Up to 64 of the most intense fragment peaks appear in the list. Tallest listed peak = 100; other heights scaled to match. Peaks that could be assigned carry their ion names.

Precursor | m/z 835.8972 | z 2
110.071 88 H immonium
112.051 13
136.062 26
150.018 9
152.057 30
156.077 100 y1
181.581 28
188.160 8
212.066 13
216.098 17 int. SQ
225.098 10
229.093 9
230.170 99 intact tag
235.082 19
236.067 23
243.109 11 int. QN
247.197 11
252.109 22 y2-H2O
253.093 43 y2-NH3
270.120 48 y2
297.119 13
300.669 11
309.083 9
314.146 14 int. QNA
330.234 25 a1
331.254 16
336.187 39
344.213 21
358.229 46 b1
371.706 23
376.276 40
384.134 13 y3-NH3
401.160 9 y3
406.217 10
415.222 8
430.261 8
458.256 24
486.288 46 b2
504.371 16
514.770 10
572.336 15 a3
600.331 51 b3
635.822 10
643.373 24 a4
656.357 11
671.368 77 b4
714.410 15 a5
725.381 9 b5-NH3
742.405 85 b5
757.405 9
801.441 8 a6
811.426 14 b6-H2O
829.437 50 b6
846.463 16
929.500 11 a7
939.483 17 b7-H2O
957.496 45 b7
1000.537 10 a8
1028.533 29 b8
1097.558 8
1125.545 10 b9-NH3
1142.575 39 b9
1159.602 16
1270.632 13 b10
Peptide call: [+229.1629]-QQNAASQANQMNH (firm, 99%)
Modified residues: a TMT 6/10/11-plex tag on the N-terminus
Elemental formula: C63[13C]4H108N23[15N]O24S
Mass error: +0.3 ppm
Matched intensity: 68%
Backbone bonds with an ion: 12 of 12
From protein: Polyadenylate-binding protein (PF3D7_1224300, Q8I5H4)
Location: 727-739
Protein's organism: Plasmodium falciparum
Measured neutral mass: 1669.780 Da
Termini: one end was not made by the enzyme
Order not fixed by the main ion series: none

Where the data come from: The sample is from Plasmodium falciparum 3D7. Experimental condition: strain: 3D7 DiCre PP7-HA:loxP; material: schizonts (saponin-lysed parasite pellet); medium: RPMI 1640 with Albumax II in human erythrocytes; extract: SMOAC phosphopeptide enrichment, basic reversed-phase fractionation; tmt channels: vehicle (DMSO) vs rapamycin-induced PP7 disruption, 5 each; fraction: fraction 4. Protein cleavage by trypsin. Precursors were fragmented using HCD; instrument: Orbitrap Eclipse.